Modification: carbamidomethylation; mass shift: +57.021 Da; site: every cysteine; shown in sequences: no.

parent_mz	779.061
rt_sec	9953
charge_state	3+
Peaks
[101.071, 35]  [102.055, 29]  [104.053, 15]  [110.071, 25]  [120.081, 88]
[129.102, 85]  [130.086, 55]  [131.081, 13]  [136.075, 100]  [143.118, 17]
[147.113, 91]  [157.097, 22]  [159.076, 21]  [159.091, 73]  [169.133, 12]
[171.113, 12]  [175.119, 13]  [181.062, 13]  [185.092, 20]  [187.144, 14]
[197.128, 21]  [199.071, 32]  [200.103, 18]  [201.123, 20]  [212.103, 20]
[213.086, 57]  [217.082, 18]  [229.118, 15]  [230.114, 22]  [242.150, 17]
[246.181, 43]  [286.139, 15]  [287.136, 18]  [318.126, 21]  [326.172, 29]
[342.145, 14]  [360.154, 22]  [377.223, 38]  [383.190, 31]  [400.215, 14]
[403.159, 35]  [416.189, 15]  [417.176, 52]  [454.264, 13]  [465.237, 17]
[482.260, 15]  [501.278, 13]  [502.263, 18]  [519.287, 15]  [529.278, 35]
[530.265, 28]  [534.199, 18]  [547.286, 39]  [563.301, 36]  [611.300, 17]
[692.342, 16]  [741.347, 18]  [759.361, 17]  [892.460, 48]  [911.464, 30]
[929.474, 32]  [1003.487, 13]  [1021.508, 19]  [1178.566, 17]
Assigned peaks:
147.113	y1 +K
246.181	y2 +V
377.223	y3 +M
563.301	y4 +W
692.342	y5 +E
892.460	y7 +IS
230.114	b2 +QT
547.286	b5 +FGL
759.361	b7 +PD
929.474	b9 +LG
129.102	y1-H2O
130.086	y1-NH3
1003.487	y8-NH3
212.103	b2-H2O
213.086	b2-NH3
360.154	b3-NH3
416.189	b4-H2O
417.176	b4-NH3
529.278	b5-H2O
530.265	b5-NH3
911.464	b9-H2O
101.071	a1
131.081	int(SA-CO)
143.118	int(GL-CO)
157.097	int(GV)
159.076	int(SA)
171.113	int(GL)
199.071	int(ES-H2O)
200.103	int(AQ)
201.123	int(IS)
217.082	int(ES)
229.118	int(DL)
242.150	int(QI)
286.139	int(DLG)
287.136	int(SAQ)
318.126	int(WM)
326.172	int(LPD)
383.190	int(GLPD)
400.215	int(SAQI)
403.159	int(SEW)
482.260	int(PDLGV)
534.199	int(SEWM)
611.300	int(PDLGVE)
102.055	immonium E
104.053	immonium M
120.081	immonium F
159.091	immonium W
Peptide: QTFGLPDLGVESAQISEWMVK
Estimated probability: 0.99
Next best: none
Chemical formula: C105H163N25O33S; Calculated monoisotopic mass: 2334.1566 Da; Matched intensity: 80%; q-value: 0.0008; Measured neutral mass: 2334.161 Da

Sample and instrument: Peptides were generated by digestion with trypsin. Measured on Q Exactive (HCD).